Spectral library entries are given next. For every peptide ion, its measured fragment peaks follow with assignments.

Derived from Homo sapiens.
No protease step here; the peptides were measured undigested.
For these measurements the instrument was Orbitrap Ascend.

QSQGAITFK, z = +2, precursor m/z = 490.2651
[120.08]=27 <imm F>, [129.10]=16 <y1-H2O>, [130.09]=10 <y1-NH3>, [133.09]=21, [136.08]=29
[147.11]=9 <y1>, [166.09]=14, [171.08]=9, [177.11]=9, [195.12]=15
[237.12]=6, [239.15]=15, [243.12]=8, [283.18]=8, [287.15]=8
[294.18]=9 <y2>, [309.12]=12, [384.15]=11 <b4-NH3>, [395.17]=9, [395.23]=17 <y3>
[397.19]=6, [416.25]=13, [431.19]=12, [455.25]=9, [472.27]=11
[473.26]=60, [508.31]=11 <y4>, [636.37]=40 <y6>, [644.34]=59, [726.38]=12
[747.40]=18 <y7-NH3>, [764.43]=10 <y7>, [776.44]=6, [781.50]=14, [807.41]=25
[813.41]=6, [851.46]=7 <y8>, [866.49]=12, [961.51]=100, [979.58]=18
Confidence: 0.99

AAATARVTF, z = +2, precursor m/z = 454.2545
[115.09]=22 <a2>, [120.08]=14 <imm F>, [129.10]=5, [130.09]=2, [141.10]=4
[143.08]=13 <b2>, [145.10]=3 <int. AT-CO>, [159.11]=8, [166.09]=8 <y1>, [169.10]=3
[173.09]=3 <int. AT>, [173.13]=6, [198.09]=2, [205.12]=3, [213.12]=2
[267.13]=4 <y2>, [295.17]=6, [427.23]=4, [502.30]=4, [522.30]=7 <y4>
[542.30]=3 <b6>, [593.34]=31 <y5>, [600.35]=6, [613.38]=3 <a7>, [618.36]=2
[621.34]=8, [641.38]=4 <b7>, [667.42]=5, [694.39]=60 <y6>, [704.37]=5
[707.35]=2, [718.45]=3, [719.43]=2, [720.43]=6, [742.42]=7 <b8>
[747.42]=28 <y7-H2O>, [765.43]=100 <y7>, [818.45]=12 <y8-H2O>, [836.46]=13 <y8>, [906.57]=8
Confidence: 0.99

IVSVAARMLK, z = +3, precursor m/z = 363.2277
[129.10]=9 <y1-H2O>, [130.09]=15 <y1-NH3>, [148.10]=55, [159.11]=64, [163.08]=5
[171.15]=8, [185.17]=22 <a2>, [187.11]=8, [239.15]=10, [243.16]=12
[251.05]=6, [271.14]=9, [281.12]=6, [299.13]=9, [301.14]=7
[309.11]=6, [309.15]=5, [317.14]=7, [327.13]=15, [327.16]=8
[345.10]=10, [345.13]=26, [345.17]=13, [345.21]=7 <y6++>, [345.24]=15
[356.23]=8, [370.23]=6, [394.74]=9 <y7++>, [454.28]=5, [561.32]=10
[616.32]=6, [618.38]=17 <y5>, [631.31]=5, [672.39]=9 <y6-NH3>, [689.41]=100 <y6>
[701.41]=5, [788.48]=11 <y7>, [875.51]=61 <y8>, [889.48]=42, [974.58]=13 <y9>
Confidence: 0.99